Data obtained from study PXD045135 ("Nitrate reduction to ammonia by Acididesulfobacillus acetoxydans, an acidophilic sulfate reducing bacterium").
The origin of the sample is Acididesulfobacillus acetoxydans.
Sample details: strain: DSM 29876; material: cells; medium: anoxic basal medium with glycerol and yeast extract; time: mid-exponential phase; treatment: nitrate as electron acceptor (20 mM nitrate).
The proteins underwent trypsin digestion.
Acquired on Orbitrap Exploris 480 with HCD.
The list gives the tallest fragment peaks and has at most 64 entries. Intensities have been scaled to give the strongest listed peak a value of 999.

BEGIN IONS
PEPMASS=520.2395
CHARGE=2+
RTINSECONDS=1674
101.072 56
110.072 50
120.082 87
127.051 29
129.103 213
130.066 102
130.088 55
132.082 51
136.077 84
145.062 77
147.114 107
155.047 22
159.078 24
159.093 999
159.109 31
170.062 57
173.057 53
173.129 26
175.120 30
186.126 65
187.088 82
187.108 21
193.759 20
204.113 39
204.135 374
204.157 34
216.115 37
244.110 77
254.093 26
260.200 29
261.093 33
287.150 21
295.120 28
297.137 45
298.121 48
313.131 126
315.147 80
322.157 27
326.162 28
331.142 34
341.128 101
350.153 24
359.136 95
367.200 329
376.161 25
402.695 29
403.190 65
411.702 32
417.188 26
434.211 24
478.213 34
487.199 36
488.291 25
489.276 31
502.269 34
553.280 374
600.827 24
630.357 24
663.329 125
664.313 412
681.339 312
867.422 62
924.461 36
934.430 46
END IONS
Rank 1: DGWQWYGK (0.99)
Chemical formula: C50H62N12O13
Calculated monoisotopic mass: 1038.4559 Da
Intensity explained: 73%
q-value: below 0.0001
Source protein: 4Fe-4S ferredoxin, iron-sulfur binding domain protein (DEACI_1576, A0A8S0VWI9)
Location: 156-163
Observed mass: 1038.464 Da
Labelled peaks:
147.114,y1
204.135,y2
367.200,y3
553.280,y4
681.339,y5
867.422,y6
434.211,y6^2+
173.057,b2
359.136,b3
487.199,b4
129.103,y1-18
130.088,y1-17
186.126,y2-18
187.108,y2-17
664.313,y5-17
155.047,b2-18
341.128,b3-18
145.062,a2
331.142,a3
216.115,int. GW-28
244.110,int. GW
287.150,int. WQ-28
315.147,int. WQ
322.157,int. WY-28
350.153,int. WY
478.213,int. QWY
101.072,imm(Q)
136.077,imm(Y)
159.093,imm(W)